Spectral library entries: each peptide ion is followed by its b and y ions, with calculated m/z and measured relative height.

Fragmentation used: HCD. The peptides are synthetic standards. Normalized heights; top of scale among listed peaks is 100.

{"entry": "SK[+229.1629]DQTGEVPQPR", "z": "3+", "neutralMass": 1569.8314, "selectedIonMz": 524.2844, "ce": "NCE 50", "mz_values": [136.589,175.119,249.145,272.172,280.666,400.230,445.297,497.283,560.324,596.352,688.383,725.394,782.416,883.463], "intensity_values": [4,61,7,58,5,12,69,100,43,30,8,7,17,11], "assignment": ["y2 2+","y1","y4 2+","y2","b3 2+","y3","b2","y4","b3","y5","b4","y6","y7","y8"]}

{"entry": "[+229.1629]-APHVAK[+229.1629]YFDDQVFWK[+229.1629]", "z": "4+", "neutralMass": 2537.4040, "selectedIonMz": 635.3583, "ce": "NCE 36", "mz_values": [268.163,281.681,301.207,317.697,353.216,354.899,376.276,398.260,409.253,458.276,496.619,531.845,534.961,562.355,577.647,610.670,686.911,705.424,709.423,744.424,801.938,808.492,865.967,915.501,917.501,936.550,953.019,989.035,1002.553,1051.577], "intensity_values": [43,3,22,17,11,18,84,9,28,10,19,21,52,100,51,4,5,3,90,15,60,17,60,16,3,2,4,2,2,2], "assignment": ["b3 2+","y2 2+","b1","b4 2+","b5 2+","b6 3+","y1","b2","b7 3+","b8 3+","b9 3+","b6 2+","b10 3+","y2","b11 3+","b12 3+","b8 2+","b5","y3","b9 2+","b10 2+","y4","b11 2+","b12 2+","y10 2+","y5","y11 2+","b13 2+","y12 2+","y6"]}

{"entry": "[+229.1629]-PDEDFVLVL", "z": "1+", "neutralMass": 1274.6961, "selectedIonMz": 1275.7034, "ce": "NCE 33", "mz_values": [344.254,442.250,571.292,686.319,833.388,932.456,1045.540,1144.609], "intensity_values": [2,39,15,100,78,96,84,42], "assignment": ["y3","b2","b3","b4","b5","b6","b7","b8"]}

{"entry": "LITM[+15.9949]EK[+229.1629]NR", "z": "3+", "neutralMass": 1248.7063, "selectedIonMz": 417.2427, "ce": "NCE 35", "mz_values": [175.119,227.175,289.162,323.714,388.235,461.753,481.283,512.276,568.818], "intensity_values": [100,10,3,28,24,14,24,86,21], "assignment": ["y1","b2","y2","y3 2+","y4 2+","y5 2+","b6 2+","y6 2+","y7 2+"]}

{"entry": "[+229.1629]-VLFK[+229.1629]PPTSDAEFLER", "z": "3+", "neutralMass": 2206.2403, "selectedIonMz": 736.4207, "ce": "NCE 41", "mz_values": [175.119,304.162,329.239,417.246,442.323,473.828,522.354,564.314,582.780,589.391,621.405,631.307,664.921,693.357,722.434,757.953,764.394,809.936,822.474,879.421,883.470,896.008,940.012,946.649,966.453,1017.072,1067.500,1164.553,1261.606,1618.864], "intensity_values": [89,7,100,6,80,67,5,37,3,49,9,9,3,6,56,18,91,8,39,8,5,7,7,10,13,2,12,28,88,1], "assignment": ["y1","y2","b1","y3","b2","b4 2+","b5 2+","y4","y10 2+","b3","b7 2+","y11 2+","b8 2+","y5","b9 2+","b10 2+","y6","y12 2+","b11 2+","y7","y13 2+","b12 2+","y14 2+","b4","y8","b14 2+","y9","y10","y11","y12"]}

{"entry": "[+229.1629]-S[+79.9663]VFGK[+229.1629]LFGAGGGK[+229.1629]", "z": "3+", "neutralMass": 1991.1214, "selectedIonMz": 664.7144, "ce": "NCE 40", "mz_values": [376.276,397.169,433.297,490.319,529.296,547.340,585.838,618.377,643.305,646.908,659.372,675.399,687.883,723.402,748.953,798.487,822.467,935.551,1349.831], "intensity_values": [26,38,15,22,13,55,8,26,4,11,9,100,4,2,30,19,47,24,2], "assignment": ["y1","b1","y2","y3","b5 2+","y4","b6 2+","y5","b3","y9 2+","b7 2+","y6","b8 2+","b9 2+","y11 2+","y12 2+","y7","y8","y10"]}

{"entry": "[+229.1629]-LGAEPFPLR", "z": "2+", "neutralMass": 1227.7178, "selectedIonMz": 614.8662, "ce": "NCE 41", "mz_values": [175.119,288.203,343.254,385.256,400.276,415.232,471.313,532.324,600.355,629.377,697.408,758.420,829.457,844.477,886.478], "intensity_values": [62,3,19,21,21,1,37,3,100,77,18,3,3,28,25], "assignment": ["y1","y2","b1","y3","b2","y7 2+","b3","y4","b4","y5","b5","y6","y7","b6","y8"]}

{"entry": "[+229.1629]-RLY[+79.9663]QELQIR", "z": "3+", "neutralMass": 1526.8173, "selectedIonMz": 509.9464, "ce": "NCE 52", "mz_values": [175.119,193.639,250.181,288.203,371.696,386.271,416.262,435.725,500.247,529.346,658.388,742.385,786.447,870.444,999.486], "intensity_values": [100,40,10,22,30,14,18,35,26,25,7,10,7,6,5], "assignment": ["y1","b1 2+","b2 2+","y2","b3 2+","b1","y3","b4 2+","b5 2+","y4","y5","b3","y6","b4","b5"]}

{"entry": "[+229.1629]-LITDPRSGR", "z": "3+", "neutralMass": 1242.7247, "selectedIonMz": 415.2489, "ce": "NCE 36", "mz_values": [175.119,238.140,286.667,319.172,343.254,456.338,557.386,672.413], "intensity_values": [4,3,100,9,11,5,3,23], "assignment": ["y1","y4 2+","y5 2+","y3","b1","b2","b3","b4"]}

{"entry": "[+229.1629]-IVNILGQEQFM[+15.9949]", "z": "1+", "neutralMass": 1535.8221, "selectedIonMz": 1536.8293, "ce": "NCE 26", "mz_values": [343.254,442.323,556.366,669.450,755.303,782.534,839.555,868.387,967.614,1095.514,1096.656,1194.582,1224.715,1371.783], "intensity_values": [7,13,16,38,8,100,18,10,49,7,67,7,69,82], "assignment": ["b1","b2","b3","b4","y6","b5","b6","y7","b7","y9","b8","y10","b9","b10"]}

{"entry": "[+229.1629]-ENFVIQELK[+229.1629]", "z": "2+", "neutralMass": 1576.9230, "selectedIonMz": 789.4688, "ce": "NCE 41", "mz_values": [359.213,376.276,473.256,489.360,618.402,620.324,719.393,746.461,832.477,859.545,958.613,960.535,1089.578,1105.682,1202.662,1219.725], "intensity_values": [45,46,70,34,17,100,74,21,29,20,6,16,11,3,2,3], "assignment": ["b1","y1","b2","y2","y3","b3","b4","y4","b5","y5","y6","b6","b7","y7","b8","y8"]}

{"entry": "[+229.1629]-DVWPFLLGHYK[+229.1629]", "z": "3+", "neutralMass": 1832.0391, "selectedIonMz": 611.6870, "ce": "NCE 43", "mz_values": [338.703,345.197,367.213,376.276,423.755,444.266,539.339,630.345,676.398,727.398,733.419,874.466,959.588,987.550,1100.634,1157.656], "intensity_values": [17,28,5,44,2,56,78,100,13,12,24,37,5,9,2,2], "assignment": ["y3 2+","b1","y4 2+","y1","y5 2+","b2","y2","b3","y3","b4","y4","b5","y6","b6","b7","b8"]}